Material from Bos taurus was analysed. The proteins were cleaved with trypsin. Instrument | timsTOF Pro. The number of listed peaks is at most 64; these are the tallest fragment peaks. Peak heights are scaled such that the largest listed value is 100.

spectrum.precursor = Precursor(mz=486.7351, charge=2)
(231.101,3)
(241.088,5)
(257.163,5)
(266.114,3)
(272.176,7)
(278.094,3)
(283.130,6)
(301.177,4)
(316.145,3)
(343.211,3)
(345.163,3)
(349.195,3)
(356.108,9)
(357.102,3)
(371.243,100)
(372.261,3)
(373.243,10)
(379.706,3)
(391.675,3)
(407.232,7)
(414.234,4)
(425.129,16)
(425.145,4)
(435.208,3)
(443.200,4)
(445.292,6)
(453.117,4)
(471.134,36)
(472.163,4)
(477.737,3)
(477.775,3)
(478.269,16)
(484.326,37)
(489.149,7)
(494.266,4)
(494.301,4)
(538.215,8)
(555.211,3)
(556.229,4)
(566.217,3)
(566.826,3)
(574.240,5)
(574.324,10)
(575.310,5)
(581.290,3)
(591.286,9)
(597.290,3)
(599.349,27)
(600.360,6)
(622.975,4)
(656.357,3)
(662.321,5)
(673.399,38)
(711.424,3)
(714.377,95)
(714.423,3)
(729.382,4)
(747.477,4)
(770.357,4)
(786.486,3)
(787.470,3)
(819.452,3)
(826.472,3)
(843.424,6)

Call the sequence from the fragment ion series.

Precursor (2+) at m/z 486.7351: neutral mass 971.456 Da.

The y ladder begins at 19.018 (water plus a proton) and is read from the C-terminus:
y 371.243: +352.225 = a gap, not read here
y 484.326: +113.083 = L/I
y 599.349: +115.023 = D
y 714.377: +115.028 = D
y 843.424: +129.047 = E
Between the last y ion and the whole peptide (MH+): 129.04 = E

Reading, N- to C-terminus: EEDDL{352.225} (unresolved stretches are given as masses). Each L may be isoleucine.

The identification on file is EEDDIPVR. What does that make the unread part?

Gap 352.225 -> PVR (352.222)
Calculated mass 971.456 Da; observed 971.456 Da.

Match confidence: very strong
Assignments:
371.243 → y3
714.377 → y6
484.326 → y4
471.134 → b4-H2O
599.349 → y5
356.108 → b3-H2O
489.149 → b4
843.424 → y7
257.163 → y2-NH3
477.737 → parent-H2O²⁺
231.101 → a2